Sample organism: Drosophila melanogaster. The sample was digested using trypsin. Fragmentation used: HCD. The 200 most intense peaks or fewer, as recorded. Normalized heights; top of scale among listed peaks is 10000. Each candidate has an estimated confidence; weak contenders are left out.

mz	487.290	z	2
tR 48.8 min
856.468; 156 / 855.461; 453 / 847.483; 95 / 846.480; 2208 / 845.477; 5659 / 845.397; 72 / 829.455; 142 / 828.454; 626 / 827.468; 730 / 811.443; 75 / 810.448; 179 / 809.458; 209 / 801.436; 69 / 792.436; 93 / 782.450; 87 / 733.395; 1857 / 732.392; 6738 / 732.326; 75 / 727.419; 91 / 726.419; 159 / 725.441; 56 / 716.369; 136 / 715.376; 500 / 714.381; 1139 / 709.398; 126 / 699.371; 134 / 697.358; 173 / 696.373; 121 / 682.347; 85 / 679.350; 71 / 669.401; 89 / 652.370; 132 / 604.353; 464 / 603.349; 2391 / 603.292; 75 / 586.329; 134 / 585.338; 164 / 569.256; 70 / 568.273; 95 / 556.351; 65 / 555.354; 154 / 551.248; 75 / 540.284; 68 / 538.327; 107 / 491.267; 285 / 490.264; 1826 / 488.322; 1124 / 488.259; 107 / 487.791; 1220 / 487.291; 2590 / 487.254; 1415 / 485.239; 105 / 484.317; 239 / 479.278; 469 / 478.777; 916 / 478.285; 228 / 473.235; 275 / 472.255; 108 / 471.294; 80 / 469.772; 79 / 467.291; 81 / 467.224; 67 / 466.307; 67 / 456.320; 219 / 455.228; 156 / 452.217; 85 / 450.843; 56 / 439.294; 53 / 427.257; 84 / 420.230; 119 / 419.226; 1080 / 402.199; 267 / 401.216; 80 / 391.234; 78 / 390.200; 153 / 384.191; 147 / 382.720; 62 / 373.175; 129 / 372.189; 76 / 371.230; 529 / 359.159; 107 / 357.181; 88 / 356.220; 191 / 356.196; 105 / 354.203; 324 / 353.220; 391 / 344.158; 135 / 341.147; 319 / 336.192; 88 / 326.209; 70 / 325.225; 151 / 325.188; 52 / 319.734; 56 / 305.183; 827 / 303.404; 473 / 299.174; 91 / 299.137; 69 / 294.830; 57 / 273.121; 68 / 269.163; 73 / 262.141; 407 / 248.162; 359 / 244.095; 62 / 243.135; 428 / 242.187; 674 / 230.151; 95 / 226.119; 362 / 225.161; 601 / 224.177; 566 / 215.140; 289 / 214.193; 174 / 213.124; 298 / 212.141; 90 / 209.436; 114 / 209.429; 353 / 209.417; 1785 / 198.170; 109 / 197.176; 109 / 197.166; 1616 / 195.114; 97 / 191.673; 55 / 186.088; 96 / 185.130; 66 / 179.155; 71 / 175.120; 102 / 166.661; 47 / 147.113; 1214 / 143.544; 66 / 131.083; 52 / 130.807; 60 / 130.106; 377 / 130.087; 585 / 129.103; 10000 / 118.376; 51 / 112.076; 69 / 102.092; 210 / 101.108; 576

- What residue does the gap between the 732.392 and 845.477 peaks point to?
  Difference 113.085, in line with leucine or isoleucine (L/I) (residue mass 113.084).

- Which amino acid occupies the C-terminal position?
  Lysine, i.e. K.

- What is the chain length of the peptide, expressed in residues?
  Peptide length = 9 residues.

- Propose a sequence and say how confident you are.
  KLEIANGTK
Match confidence: firm
Not ruled out: -

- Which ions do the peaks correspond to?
  129.103: y1-H2O, 732.392: y7, 845.477: y8, 487.291: precursor++, 603.349: y6, 846.480: y8 13C, 733.395: y7 13C, 490.264: y5, 487.791: precursor++ 13C, 147.113: y1, 714.381: y7-H2O, 419.226: y4, 478.777: precursor-NH3++, 305.183: y3, 827.468: b8, 242.187: b2, 828.454: y8-NH3, 225.161: b2-NH3, 130.087: y1-NH3, 101.108: a1, 224.177: b2-H2O, 371.230: b3, 479.278: precursor-NH3++ 13C, 604.353: y6 13C, 243.135: internal LE, 353.220: b3-H2O, 130.106: y1-H2O 13C, 248.162: y2, 354.203: b3-NH3, 215.140: internal LE-CO, 491.267: y5 13C, 473.235: y5-NH3, 402.199: y4-NH3, 484.317: b4, 478.285: precursor-H2O++, 456.320: a4, 809.458: b8-H2O, 356.220: internal LEI, 214.193: a2, 585.338: y6-H2O, 726.419: b7, 555.354: b5, 829.455: y8-NH3 13C, 344.158: internal ANGT, 652.370: b6-NH3, 709.398: b7-NH3, 420.230: y4 13C, 472.255: y5-H2O, 538.327: b5-NH3, 356.196: internal IANG, 186.088: internal AN, 230.151: y2-H2O, 847.483: y8 13C2, 727.419: b7 13C, 299.174: internal IAN, 669.401: b6, 427.257: internal LEIA, 467.291: b4-NH3, 401.216: y4-H2O, 273.121: internal NGT, 466.307: b4-H2O, 185.130: internal IA

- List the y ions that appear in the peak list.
  y1, y2, y3, y4, y5, y6, y7 and y8.

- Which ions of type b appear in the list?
  b2, b3, b4, b5, b6, b7 and b8.

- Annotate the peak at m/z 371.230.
  The annotation at m/z 371.230 is b3, which stands for the first 3 residues (KLE), charge 1+.

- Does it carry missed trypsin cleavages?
  missed=1; after K1.